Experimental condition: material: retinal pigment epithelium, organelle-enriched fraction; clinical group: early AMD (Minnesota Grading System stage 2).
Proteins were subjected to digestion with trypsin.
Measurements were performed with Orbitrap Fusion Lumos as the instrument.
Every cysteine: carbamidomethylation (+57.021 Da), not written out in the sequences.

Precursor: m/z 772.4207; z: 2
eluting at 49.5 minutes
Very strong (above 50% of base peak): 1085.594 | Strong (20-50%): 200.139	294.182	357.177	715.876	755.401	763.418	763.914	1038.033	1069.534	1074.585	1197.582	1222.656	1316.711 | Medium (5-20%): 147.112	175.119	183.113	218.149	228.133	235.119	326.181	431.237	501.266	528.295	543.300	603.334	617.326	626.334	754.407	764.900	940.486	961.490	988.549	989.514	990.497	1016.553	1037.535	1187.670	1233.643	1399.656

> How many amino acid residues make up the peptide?
Residues: 12.

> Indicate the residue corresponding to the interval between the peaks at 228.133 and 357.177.
Here the gap is 129.044, a match for glutamate (E) with its residue mass of 129.043.

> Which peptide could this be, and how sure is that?
QVEILNRYPHFK
Conf.: 0.99

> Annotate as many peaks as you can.
- y1, 147.11
- y2, 294.18
- y3, 431.24
- y4, 528.30
- y8, 1074.59
- y9, 1187.67
- y10, 1316.71
- b2, 228.13
- b3, 357.18
- b8, 1016.55
- b10-NH3, 1233.64
- b10-NH3++, 617.33
- a2, 200.14
- precursor-H2O++, 763.42
- precursor-NH3++, 763.91
Probable co-eluting peptide: DNGIRPSSLEQMAK, 2+, precursor 773.39. Ions: y2 218.15, b9 940.49, y9 990.50, b10 1069.53, b11 1197.58, b13 1399.66